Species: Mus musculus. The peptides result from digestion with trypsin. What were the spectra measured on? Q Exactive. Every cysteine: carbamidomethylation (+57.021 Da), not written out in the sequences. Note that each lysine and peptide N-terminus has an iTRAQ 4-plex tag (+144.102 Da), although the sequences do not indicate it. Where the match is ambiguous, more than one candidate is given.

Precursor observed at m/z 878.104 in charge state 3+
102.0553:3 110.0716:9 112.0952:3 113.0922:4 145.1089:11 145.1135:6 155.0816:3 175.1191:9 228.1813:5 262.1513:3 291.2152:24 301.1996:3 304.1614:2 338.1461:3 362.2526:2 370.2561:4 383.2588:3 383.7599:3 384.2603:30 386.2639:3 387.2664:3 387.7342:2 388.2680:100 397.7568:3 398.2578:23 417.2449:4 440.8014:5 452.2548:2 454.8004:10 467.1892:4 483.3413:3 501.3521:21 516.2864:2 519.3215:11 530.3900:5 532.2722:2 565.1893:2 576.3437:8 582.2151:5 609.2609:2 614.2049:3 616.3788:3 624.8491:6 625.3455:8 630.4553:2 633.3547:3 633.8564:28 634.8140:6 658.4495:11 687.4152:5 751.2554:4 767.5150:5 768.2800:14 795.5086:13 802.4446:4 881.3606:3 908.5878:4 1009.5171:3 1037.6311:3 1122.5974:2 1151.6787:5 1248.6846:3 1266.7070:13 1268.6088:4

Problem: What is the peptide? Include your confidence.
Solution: IKQHLENDPGS[Phospho]NEDADIPK
Match confidence: very strong

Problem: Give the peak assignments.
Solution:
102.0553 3 Imm-E
110.0716 9 Imm-H
112.0952 3 ?
113.0922 4 ?
145.1089 11 tag ion
145.1135 6 ?
155.0816 3 int. PG
175.1191 9 ?
228.1813 5 ?
262.1513 3 ?
291.2152 24 y1
301.1996 3 ?
304.1614 2 ?
338.1461 3 ?
362.2526 2 ?
370.2561 4 y2-H2O
383.2588 3 ?
383.7599 3 ?
384.2603 30 ?
386.2639 3 ?
387.2664 3 ?
387.7342 2 ?
388.2680 100 y2
397.7568 3 ?
398.2578 23 b4²⁺
417.2449 4 ?
440.8014 5 ?
452.2548 2 ?
454.8004 10 b5²⁺
467.1892 4 ?
483.3413 3 y3-H2O
501.3521 21 y3
516.2864 2 ?
519.3215 11 b6²⁺
530.3900 5 b2
532.2722 2 ?
565.1893 2 ?
576.3437 8 b7²⁺
582.2151 5 ?
609.2609 2 ?
614.2049 3 ?
616.3788 3 y4
624.8491 6 b8-H2O²⁺
625.3455 8 b8-NH3²⁺
630.4553 2 a3
633.3547 3 ?
633.8564 28 b8²⁺
634.8140 6 y11-H3PO4²⁺
658.4495 11 b3
687.4152 5 y5
751.2554 4 ?
767.5150 5 a4
768.2800 14 ?
795.5086 13 b4
802.4446 4 y6
881.3606 3 ?
908.5878 4 b5
1009.5171 3 ?
1037.6311 3 b6
1122.5974 2 ?
1151.6787 5 b7
1248.6846 3 b8-H2O
1266.7070 13 b8
1268.6088 4 ?

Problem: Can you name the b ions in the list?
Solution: b2, b3, b4, b5, b6, b7 and b8.

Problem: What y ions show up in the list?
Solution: y1, y2, y3, y4, y5 and y6.

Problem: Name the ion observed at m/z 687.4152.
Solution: m/z 687.4152 is identified as y5, representing the last 5 residues (ADIPK), charge 1+.